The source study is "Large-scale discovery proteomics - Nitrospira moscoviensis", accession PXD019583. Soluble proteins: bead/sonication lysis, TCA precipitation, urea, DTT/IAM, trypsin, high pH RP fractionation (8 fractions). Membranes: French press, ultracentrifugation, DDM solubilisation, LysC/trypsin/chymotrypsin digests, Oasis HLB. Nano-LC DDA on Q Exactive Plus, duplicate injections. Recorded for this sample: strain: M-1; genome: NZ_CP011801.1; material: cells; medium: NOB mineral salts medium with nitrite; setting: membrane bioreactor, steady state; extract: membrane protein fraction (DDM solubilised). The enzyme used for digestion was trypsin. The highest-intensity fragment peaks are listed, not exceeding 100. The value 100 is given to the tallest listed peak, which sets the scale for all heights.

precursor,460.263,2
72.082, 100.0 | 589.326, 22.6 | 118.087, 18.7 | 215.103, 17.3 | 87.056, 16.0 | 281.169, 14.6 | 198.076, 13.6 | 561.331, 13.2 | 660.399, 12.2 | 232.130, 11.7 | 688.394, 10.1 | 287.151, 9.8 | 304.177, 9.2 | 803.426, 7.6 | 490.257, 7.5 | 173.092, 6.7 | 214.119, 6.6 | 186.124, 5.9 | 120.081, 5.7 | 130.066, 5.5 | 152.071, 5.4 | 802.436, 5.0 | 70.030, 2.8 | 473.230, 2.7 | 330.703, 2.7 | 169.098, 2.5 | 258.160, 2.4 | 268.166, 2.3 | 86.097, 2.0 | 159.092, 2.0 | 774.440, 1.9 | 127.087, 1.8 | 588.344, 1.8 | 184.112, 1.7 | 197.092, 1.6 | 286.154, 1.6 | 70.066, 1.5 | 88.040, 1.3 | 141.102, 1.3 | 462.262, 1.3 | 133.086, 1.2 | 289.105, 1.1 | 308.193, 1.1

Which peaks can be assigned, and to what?
72.08 -> imm(V), 589.33 -> b4+, 118.09 -> y1+, 215.10 -> y2-NH3+, 87.06 -> imm(N), 561.33 -> a4+, 660.40 -> a5+, 232.13 -> y2+, 688.39 -> b5+, 287.15 -> b2-NH3+, 304.18 -> b2+, 490.26 -> b3+, 214.12 -> y2-H2O+, 120.08 -> imm(F), 802.44 -> b6+, 473.23 -> b3-NH3+, 258.16 -> int(WV-CO), 159.09 -> imm(W), 774.44 -> a6+, 286.15 -> int(WV), 462.26 -> a3+

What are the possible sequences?
1. FRWVVNV (confidence 98%)

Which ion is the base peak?
The annotation at m/z 72.082 is imm(V), which stands for the immonium ion of valine.

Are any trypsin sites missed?
1 left uncut: after R2.